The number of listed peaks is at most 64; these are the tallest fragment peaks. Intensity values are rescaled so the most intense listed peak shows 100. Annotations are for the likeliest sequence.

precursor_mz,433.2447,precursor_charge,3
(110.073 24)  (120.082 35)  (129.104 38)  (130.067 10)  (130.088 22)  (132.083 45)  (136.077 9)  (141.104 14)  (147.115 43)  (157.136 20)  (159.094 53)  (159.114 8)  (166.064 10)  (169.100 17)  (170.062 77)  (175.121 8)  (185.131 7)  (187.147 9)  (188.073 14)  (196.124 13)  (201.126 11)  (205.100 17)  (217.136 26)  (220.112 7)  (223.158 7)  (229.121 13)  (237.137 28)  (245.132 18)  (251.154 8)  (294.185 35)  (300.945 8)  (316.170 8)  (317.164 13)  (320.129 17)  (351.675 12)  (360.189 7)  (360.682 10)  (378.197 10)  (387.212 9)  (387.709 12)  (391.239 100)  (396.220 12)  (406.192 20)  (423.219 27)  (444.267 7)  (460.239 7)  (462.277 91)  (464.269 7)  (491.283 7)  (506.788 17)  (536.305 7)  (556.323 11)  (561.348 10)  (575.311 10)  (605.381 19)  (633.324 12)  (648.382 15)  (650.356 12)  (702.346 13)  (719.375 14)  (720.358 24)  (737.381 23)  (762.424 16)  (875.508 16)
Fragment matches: 110.073 [Imm-H], 120.082 [Imm-F], 129.104 [y1-H2O], 130.088 [y1-NH3], 141.104 [AP-CO internal], 147.115 [y1], 159.094 [Imm-W], 169.100 [AP internal], 196.124 [y3²⁺], 217.136 [PF-CO internal], 223.158 [HI-CO internal], 237.137 [VH internal], 245.132 [PF internal], 251.154 [HI internal], 294.185 [y2], 316.170 [APF internal], 317.164 [b5-NH3²⁺], 360.189 [b6-H2O²⁺], 360.682 [b6-NH3²⁺], 391.239 [y3], 423.219 [b3], 444.267 [y4-H2O], 462.277 [y4], 464.269 [VHIN internal], 506.788 [y9²⁺], 536.305 [b4], 556.323 [y10²⁺], 561.348 [y5], 633.324 [b5-NH3], 648.382 [y6], 719.375 [b6-H2O], 720.358 [b6-NH3], 737.381 [b6], 762.424 [y7], 875.508 [y8]
Proposed peptides:
1) WVHINSVAPFK: near certain, 99%
Molecular formula: C63H92N16O14
Explained intensity: 65%
Cleavages seen: 10 of 10
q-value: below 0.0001
Neutral mass: 1296.712 Da
Residues whose order the peaks leave open: none

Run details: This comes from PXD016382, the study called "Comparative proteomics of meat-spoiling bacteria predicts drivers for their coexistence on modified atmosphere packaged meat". Recorded for this sample: material: bacterial cells; medium: meat simulation medium; time: exponential growth phase. Protease for the digest: trypsin. Spectra from Q Exactive HF-X, fragmentation method HCD.